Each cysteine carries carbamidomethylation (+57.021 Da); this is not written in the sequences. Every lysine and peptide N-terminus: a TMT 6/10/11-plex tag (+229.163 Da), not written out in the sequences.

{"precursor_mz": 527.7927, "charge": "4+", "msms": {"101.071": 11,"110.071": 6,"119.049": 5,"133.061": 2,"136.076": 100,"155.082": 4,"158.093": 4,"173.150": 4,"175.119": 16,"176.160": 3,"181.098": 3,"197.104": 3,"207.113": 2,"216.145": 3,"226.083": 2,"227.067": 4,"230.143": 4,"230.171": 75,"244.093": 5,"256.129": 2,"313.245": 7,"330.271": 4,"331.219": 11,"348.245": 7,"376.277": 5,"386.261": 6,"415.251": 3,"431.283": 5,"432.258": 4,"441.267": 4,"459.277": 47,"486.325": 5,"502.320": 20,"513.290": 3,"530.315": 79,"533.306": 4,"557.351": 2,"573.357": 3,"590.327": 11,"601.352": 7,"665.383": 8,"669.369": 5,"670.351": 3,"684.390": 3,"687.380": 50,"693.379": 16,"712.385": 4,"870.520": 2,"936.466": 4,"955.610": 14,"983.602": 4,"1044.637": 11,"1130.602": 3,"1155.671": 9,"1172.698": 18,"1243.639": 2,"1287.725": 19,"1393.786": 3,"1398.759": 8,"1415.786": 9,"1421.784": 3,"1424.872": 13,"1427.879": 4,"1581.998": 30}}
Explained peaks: 175.119 [y1 +R]; 432.258 [y4 +SGL]; 533.306 [y5 +T]; 590.327 [y6 +G]; 687.380 [y7 +P]; 1044.637 [y8 +K]; 1172.698 [y9 +Q]; 1287.725 [y10 +D]; 1415.786 [y11 +Q]; 331.219 [b1 +T]; 459.277 [b2 +Q]; 530.315 [b3 +A]; 693.379 [b4 +Y]; 936.466 [b6 +QD]; 1421.784 [b8 +QK]; 158.093 [y1-17]; 669.369 [y7-18]; 670.351 [y7-17]; 1155.671 [y9-17]; 1398.759 [y11-17]; 441.267 [b2-18]; 513.290 [b3-17]; 431.283 [a2]; 502.320 [a3]; 665.383 [a4]; 1393.786 [a8]; 155.082 [internal-PG]; 244.093 [internal-QD]; 256.129 [internal-PGT]; 486.325 [internal-QK]; 601.352 [internal-DQK]; 101.071 [imm. Q]; 136.076 [imm. Y]; 230.171 [whole tag]
Shortlist:
- TQAYQDQKPGTSGLR - confident, 99%
Bond coverage: 12 of 14
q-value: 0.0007
From protein: Phosphoglucomutase-1 (PGM1, P36871)
Residues: 9-23
Taxon: Homo sapiens

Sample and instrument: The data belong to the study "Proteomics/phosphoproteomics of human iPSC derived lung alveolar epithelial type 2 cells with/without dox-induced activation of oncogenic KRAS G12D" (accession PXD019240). Source organism: Homo sapiens. Recorded for this sample: strain: iPSC line with NKX2-1 GFP and SFTPC tdTomato reporters; material: iPSC-derived alveolar epithelial type 2 cells; genotype: doxycycline-inducible KRAS G12D in AAVS1; extract: whole proteome; tmt mix: doxycycline vs vehicle. The proteins were cleaved with trypsin. Measured on Q Exactive HF-X. Processing: isotope clusters collapsed and converted to charge 1; other peaks left as measured.